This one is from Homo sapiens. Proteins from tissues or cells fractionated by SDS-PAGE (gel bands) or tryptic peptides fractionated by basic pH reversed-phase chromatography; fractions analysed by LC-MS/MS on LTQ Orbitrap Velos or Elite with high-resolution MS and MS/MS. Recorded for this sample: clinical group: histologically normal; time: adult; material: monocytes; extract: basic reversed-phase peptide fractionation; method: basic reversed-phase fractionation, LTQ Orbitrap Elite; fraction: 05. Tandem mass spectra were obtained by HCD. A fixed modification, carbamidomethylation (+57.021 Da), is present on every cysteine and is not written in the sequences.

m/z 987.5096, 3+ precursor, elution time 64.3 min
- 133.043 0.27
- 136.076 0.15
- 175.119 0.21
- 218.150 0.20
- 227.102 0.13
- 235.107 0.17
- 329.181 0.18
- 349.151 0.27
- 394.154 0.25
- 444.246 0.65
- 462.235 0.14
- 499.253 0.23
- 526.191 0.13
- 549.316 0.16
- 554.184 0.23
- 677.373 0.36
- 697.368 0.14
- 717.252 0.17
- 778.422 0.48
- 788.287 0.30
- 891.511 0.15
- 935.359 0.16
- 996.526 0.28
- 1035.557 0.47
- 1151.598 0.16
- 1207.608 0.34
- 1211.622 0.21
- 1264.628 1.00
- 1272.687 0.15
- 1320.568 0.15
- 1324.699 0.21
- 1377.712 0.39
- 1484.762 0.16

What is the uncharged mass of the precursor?
Computed: 2959.507 Da. Method: (m/z − 1.00728) × 3.

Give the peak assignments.
mz,ion
133.043,imm. C(cam)
136.076,imm. Y
175.119,y(1)
235.107,b(2)
329.181,internal ITN
349.151,b(3)
462.235,b(4)
549.316,y(4)
677.373,y(6)
778.422,y(7)
891.511,y(8)
996.526,b(9)
1035.557,y(10)
1207.608,y(12)
1211.622,b(11)
1264.628,y(13)
1324.699,b(12)
1377.712,y(14)

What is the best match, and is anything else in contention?
  AYNLVQHGITNLCVIGGDGSLTGANIFR [0.99]

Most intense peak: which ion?
The signal at m/z 1264.628 corresponds to y(13), namely the last 13 residues (GGDGSLTGANIFR), charge 1+.

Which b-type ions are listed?
b2, b3, b4, b9, b11 and b12.

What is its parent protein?
ATP-dependent 6-phosphofructokinase, liver type (PFKL, P17858), residues 102 to 129.

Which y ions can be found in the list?
y1, y4, y6, y7, y8, y10, y12, y13 and y14.